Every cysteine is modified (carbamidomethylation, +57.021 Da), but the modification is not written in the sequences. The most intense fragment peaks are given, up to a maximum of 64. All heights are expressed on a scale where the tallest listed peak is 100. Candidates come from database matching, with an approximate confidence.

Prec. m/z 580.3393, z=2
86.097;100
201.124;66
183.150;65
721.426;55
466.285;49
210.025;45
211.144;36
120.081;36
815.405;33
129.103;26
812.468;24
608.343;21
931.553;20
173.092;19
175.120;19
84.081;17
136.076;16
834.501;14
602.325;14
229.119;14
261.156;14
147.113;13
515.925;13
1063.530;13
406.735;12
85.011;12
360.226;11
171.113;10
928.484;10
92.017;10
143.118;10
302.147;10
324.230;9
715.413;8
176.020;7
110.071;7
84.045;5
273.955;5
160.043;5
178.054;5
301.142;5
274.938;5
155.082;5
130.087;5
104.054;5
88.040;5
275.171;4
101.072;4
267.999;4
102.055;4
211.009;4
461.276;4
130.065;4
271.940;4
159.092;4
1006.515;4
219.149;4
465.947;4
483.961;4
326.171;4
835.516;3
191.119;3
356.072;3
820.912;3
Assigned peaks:
y1 +K	147.113
y2 +N	261.156
y3 +V	360.226
y5 +TF	608.343
y6 +I	721.426
y7 +I	834.501
y8 +P	931.553
y8++	466.285
b2 +DI	229.119
b3 +P	326.171
y1-H2O	129.103
y1-NH3	130.087
a1	88.040
a2	201.124
int. IP-CO	183.150
int. IP	211.144
int. IPI	324.230
int. ITFV	461.276
immonium K-NH3	84.081
immonium L/I	86.097
immonium F	120.081
Match: DIPIITFVNK, probability 99%
Modifications: none | Theoretical neutral mass: 1158.6649 Da | Error: -0.7 ppm | Share of listed intensity explained: 60%

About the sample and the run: Cleaved with trypsin. Spectrometer: Q Exactive.